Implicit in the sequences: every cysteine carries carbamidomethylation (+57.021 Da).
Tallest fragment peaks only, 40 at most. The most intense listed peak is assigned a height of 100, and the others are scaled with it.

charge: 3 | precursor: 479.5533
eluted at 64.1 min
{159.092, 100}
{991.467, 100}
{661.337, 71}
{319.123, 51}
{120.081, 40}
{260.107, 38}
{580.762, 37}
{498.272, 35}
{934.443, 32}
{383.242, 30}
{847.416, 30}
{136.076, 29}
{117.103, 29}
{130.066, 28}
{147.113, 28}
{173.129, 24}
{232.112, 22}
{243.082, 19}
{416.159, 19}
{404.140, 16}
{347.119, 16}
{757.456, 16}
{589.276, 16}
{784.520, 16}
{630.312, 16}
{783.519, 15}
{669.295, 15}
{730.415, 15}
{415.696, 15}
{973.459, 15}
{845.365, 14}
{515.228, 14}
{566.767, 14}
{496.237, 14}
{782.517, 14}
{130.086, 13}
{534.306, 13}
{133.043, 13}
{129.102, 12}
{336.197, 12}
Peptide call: VCWGSWYDHVK, probability 0.99
Calculated monoisotopic mass: 1435.6343 Da
Mass error: +2.6 ppm
Intensity explained: 73%
Backbone bonds with an ion: 9 of 10
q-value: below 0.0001
Peak labels:
147.113  y1
383.242  y3
498.272  y4
661.337  y5
847.416  y6
934.443  y7
991.467  y8
496.237  y8++
589.276  y9++
669.295  y10++
260.107  b2
129.102  y1-H2O
130.086  y1-NH3
415.696  y6-NH3++
973.459  y8-H2O
580.762  y9-NH3++
232.112  a2
319.123  internal CW-CO
347.119  internal CW
404.140  internal CWG
416.159  internal YDH
515.228  internal YDHV
133.043  Imm-C(cam)
136.076  Imm-Y
159.092  Imm-W

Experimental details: Digestion of the proteins employed trypsin. Instrument: Orbitrap Fusion Lumos; fragmentation: HCD.